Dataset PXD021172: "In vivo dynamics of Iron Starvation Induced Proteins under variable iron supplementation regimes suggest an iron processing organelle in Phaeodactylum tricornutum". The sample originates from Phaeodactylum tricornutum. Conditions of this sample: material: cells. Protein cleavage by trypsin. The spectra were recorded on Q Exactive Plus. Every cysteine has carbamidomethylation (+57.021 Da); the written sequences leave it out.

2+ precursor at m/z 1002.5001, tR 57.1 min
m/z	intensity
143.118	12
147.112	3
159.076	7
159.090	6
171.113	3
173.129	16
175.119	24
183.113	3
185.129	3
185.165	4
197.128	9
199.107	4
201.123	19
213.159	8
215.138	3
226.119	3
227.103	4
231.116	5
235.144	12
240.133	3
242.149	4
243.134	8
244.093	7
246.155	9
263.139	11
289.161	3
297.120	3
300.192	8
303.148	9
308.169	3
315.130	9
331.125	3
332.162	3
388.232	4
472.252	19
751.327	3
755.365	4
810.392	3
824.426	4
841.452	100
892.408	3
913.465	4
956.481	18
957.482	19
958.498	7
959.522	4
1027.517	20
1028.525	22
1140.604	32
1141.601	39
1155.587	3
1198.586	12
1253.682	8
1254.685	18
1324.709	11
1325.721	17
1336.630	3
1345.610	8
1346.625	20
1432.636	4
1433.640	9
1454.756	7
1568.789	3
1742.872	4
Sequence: VYSSNEAILADPLNEVNR
Match probability: 90%
Alternatives: none found
Modifications: none
Molecular formula: C86H138N24O31
Bond coverage: 10 of 17
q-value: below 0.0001
Measured neutral mass: 2002.986 Da
Annotation:
- y1, 175.12
- a2, 235.14
- b2, 263.14
- y2, 289.16
- int(NEA-H2O), 297.12
- int(NEA), 315.13
- int(SNE), 331.13
- b3-H2O, 332.16
- y3, 388.23
- b7, 751.33
- y7-NH3, 824.43
- y7, 841.45
- y8, 956.48
- y8 13C, 957.48
- y9, 1027.52
- y9 13C, 1028.53
- y10, 1140.60
- y10 13C, 1141.60
- y11, 1253.68
- y12, 1324.71
- y12 13C, 1325.72